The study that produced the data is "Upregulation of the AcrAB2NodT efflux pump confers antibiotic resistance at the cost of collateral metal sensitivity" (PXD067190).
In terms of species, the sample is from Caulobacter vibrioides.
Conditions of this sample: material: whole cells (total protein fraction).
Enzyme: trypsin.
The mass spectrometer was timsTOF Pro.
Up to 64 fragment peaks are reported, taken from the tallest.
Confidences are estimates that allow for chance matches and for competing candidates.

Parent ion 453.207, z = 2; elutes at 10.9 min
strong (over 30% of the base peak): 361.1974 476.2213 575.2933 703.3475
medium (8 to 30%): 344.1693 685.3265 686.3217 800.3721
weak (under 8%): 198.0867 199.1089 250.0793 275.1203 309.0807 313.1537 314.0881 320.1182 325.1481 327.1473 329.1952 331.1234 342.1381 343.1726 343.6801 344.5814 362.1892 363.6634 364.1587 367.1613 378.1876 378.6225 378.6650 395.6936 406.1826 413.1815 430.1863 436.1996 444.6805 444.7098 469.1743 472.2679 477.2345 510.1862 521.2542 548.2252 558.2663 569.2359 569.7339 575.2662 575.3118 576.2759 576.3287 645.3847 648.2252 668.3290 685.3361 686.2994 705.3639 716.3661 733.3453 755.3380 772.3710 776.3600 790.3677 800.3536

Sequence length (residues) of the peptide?
7 residues.

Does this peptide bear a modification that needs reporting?
No modifications to list.

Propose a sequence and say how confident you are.
DSQVDWR
Certainty: high

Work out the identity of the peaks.
* 575.2933 = y4+
* 476.2213 = y3+
* 703.3475 = y5+
* 361.1974 = y2+
* 686.3217 = y5-NH3+
* 344.1693 = y2-NH3+
* 343.1726 = y5-H2O++
* 772.3710 = y6-H2O+
* 790.3677 = y6+
* 430.1863 = b4+
* 331.1234 = b3+
* 685.3361 = y5-H2O+
* 558.2663 = y4-NH3+
* 395.6936 = y6++

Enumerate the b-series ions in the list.
b3 and b4.

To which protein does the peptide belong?
TonB-dependent receptor (CC_3013, Q9A430), residues 243 to 249.

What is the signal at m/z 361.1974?
m/z 361.1974, ion y2+, the last 2 residues (WR), charge 1+.